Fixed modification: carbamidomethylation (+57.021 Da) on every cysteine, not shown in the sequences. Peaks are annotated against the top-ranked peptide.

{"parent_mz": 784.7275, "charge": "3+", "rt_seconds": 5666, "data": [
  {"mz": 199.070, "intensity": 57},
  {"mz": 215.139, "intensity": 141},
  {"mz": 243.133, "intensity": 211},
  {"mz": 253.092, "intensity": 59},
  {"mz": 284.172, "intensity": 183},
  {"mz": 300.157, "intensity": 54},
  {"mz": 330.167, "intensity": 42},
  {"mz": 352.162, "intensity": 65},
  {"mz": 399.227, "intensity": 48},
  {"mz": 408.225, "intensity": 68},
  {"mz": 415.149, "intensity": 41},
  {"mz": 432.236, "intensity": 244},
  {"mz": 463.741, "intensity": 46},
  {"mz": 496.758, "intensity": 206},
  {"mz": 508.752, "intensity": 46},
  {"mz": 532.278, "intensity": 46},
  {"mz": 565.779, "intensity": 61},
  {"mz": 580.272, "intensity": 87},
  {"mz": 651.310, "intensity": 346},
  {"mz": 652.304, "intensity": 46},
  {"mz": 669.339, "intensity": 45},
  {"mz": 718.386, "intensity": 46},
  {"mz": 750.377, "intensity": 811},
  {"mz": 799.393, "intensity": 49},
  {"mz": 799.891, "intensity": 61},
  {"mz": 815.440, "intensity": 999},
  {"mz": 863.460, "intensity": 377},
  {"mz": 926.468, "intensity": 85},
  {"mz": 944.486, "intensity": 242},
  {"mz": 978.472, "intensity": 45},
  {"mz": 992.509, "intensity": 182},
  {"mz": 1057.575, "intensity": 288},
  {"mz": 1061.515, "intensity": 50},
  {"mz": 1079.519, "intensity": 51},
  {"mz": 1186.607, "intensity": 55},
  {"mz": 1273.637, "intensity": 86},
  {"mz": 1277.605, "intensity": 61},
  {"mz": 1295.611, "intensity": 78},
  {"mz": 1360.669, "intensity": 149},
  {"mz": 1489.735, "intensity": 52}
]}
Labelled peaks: [(284.172, "y2"), (718.386, "y6"), (815.440, "y7"), (408.225, "y7++"), (944.486, "y8"), (1057.575, "y9"), (1186.607, "y10"), (1273.637, "y11"), (1360.669, "y12"), (1489.735, "y13"), (253.092, "b2"), (352.162, "b3"), (580.272, "b5"), (651.310, "b6"), (750.377, "b7"), (863.460, "b8"), (432.236, "b8++"), (992.509, "b9"), (496.758, "b9++"), (1079.519, "b10"), (1295.611, "b12"), (978.472, "b18++"), (926.468, "y8-H2O"), (463.741, "y8-H2O++"), (1061.515, "b10-H2O"), (1277.605, "b12-H2O"), (215.139, "internal-LE-CO"), (243.133, "internal-LE"), (300.157, "internal-IDA"), (330.167, "internal-LES"), (532.278, "internal-PYSAL"), (669.339, "internal-PYSALH")]
First choice: HDVIDAVLESSELEPYSALHK
Probability correct: 0.99
PTMs: none; Elemental formula: C104H162N26O36; Error: -1.6 ppm; Intensity explained: 93%; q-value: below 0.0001; Residues the ladder does not order: H1-D2, I4-D5, Y16-A18, H20-K21

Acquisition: The study covers Escherichia coli and Bacillus subtilis subsp. subtilis 6051-HGW. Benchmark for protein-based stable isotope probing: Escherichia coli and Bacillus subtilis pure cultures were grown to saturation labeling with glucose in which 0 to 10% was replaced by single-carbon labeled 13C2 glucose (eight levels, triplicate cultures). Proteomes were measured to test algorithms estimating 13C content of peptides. The sample: strain: ATCC 6051; material: cells; medium: Bacillus minimal medium with glucose; treatment: glucose-2-13C labeling; dose: 0% 13C2 glucose (natural abundance). Protease: trypsin. Which instrument and fragmentation? Q Exactive Plus and HCD.